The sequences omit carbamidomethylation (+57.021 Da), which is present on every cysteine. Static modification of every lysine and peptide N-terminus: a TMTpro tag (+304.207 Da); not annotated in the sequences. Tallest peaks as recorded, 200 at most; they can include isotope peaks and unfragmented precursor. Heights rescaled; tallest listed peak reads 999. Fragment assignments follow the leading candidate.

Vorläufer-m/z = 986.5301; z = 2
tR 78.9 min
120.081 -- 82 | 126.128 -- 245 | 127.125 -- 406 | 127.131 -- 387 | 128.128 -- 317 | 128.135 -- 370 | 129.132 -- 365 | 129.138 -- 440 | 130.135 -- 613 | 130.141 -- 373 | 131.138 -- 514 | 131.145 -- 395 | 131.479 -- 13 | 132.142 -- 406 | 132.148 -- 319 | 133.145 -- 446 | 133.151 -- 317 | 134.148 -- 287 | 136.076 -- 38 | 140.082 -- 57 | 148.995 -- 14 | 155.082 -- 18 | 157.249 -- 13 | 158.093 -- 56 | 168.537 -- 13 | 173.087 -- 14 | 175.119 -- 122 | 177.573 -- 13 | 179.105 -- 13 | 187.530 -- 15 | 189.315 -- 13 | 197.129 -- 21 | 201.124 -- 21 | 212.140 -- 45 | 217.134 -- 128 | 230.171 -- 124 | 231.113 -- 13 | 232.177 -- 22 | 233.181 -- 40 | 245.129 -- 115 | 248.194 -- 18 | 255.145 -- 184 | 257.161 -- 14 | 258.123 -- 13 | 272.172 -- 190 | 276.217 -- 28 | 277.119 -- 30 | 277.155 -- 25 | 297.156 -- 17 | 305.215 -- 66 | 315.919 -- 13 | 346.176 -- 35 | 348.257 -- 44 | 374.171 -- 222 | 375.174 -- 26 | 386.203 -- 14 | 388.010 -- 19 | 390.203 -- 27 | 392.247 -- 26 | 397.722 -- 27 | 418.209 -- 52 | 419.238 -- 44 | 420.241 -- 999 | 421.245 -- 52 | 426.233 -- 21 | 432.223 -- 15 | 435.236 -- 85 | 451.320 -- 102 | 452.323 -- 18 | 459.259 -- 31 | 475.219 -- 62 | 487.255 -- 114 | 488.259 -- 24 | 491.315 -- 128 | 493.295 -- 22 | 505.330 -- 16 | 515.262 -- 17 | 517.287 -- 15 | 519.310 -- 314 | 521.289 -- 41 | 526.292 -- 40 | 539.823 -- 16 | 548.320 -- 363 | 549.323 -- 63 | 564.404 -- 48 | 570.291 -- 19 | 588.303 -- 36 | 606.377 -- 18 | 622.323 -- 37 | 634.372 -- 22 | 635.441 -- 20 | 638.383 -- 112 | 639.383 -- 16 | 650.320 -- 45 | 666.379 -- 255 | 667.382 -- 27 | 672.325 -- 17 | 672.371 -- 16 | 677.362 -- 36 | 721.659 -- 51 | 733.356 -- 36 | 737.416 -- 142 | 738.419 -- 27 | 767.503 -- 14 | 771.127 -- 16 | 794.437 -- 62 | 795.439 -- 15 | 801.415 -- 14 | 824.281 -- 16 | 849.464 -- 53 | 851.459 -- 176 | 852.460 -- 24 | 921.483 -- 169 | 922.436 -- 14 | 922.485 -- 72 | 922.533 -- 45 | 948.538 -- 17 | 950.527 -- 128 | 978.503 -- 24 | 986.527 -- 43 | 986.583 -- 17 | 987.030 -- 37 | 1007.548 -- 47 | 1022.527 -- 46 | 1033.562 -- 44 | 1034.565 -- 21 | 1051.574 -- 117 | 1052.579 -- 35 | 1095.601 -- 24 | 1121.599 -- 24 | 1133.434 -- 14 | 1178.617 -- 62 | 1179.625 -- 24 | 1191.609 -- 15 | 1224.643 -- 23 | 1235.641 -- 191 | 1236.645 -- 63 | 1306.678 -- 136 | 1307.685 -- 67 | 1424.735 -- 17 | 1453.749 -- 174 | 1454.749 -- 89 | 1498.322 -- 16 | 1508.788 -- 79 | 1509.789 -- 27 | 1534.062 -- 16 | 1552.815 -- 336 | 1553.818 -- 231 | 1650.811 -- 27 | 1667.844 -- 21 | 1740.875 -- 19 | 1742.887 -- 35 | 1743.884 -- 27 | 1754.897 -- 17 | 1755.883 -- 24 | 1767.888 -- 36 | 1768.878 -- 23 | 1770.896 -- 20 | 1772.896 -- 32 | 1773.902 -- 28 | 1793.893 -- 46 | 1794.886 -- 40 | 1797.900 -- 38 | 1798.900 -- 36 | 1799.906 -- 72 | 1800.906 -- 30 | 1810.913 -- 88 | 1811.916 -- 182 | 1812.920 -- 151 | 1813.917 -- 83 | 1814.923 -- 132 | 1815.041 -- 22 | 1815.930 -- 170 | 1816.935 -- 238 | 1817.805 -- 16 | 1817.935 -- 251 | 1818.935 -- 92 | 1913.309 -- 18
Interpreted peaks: [(175.119, "y1"), (272.172, "y2"), (435.236, "y3"), (548.320, "y4"), (677.362, "y5"), (921.483, "y7"), (1022.527, "y8"), (1121.599, "y9"), (1178.617, "y10"), (1235.641, "y11"), (1306.678, "y12"), (1453.749, "y13"), (1552.815, "y14"), (420.241, "b1"), (519.310, "b2"), (666.379, "b3"), (737.416, "b4"), (794.437, "b5"), (851.459, "b6"), (950.527, "b7"), (1051.574, "b8"), (1424.735, "b11"), (158.093, "y1-NH3"), (255.145, "y2-NH3"), (418.209, "y3-NH3"), (1033.562, "b8-H2O"), (392.247, "a1"), (491.315, "a2"), (638.383, "a3"), (922.533, "a7"), (986.527, "precursor^2+"), (201.124, "VT internal"), (217.134, "PF-CO internal"), (245.129, "PF internal"), (277.119, "FE internal"), (277.155, "LY internal"), (346.176, "TPF internal"), (374.171, "PFE internal"), (390.203, "FEL internal"), (475.219, "TPFE internal"), (487.255, "PFEL internal"), (650.320, "PFELY internal"), (120.081, "F immonium"), (136.076, "Y immonium"), (305.215, "tag ion"), (126.128, "tag reporter"), (127.125, "tag reporter"), (127.131, "tag reporter"), (128.128, "tag reporter"), (128.135, "tag reporter"), (129.132, "tag reporter"), (129.138, "tag reporter"), (130.135, "tag reporter"), (130.141, "tag reporter"), (131.138, "tag reporter"), (131.145, "tag reporter"), (132.142, "tag reporter"), (132.148, "tag reporter"), (133.145, "tag reporter"), (133.151, "tag reporter"), (134.148, "tag reporter"), (375.174, "PFE internal isotope"), (421.245, "b1 isotope"), (488.259, "PFEL internal isotope"), (549.323, "y4 isotope"), (639.383, "a3 isotope"), (667.382, "b3 isotope"), (738.419, "b4 isotope"), (795.439, "b5 isotope"), (852.460, "b6 isotope"), (922.485, "y7 isotope"), (987.030, "precursor^2+ isotope"), (1034.565, "b8-H2O isotope"), (1052.579, "b8 isotope"), (1179.625, "y10 isotope"), (1236.645, "y11 isotope"), (1307.685, "y12 isotope"), (1454.749, "y13 isotope"), (1553.818, "y14 isotope")]
Leading candidate: DVFAGGVTPFELYPR
Posterior probability: 0.99
Modifications: only the fixed ones
Elemental formula: C87[13C]7H139N19[15N]2O25
Share of listed intensity explained: 77%
Bond coverage: 13 of 14
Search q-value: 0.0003
Taxon: Rattus norvegicus
Residues the ladder does not order: P9-F10

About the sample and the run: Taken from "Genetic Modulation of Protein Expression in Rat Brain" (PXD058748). The biological source of the sample is Rattus norvegicus. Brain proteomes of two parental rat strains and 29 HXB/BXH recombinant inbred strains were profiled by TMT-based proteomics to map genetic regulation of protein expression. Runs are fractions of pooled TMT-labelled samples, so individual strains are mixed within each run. Recorded for this sample: material: whole brain. The protease used was trypsin. Setup: Orbitrap Fusion, HCD.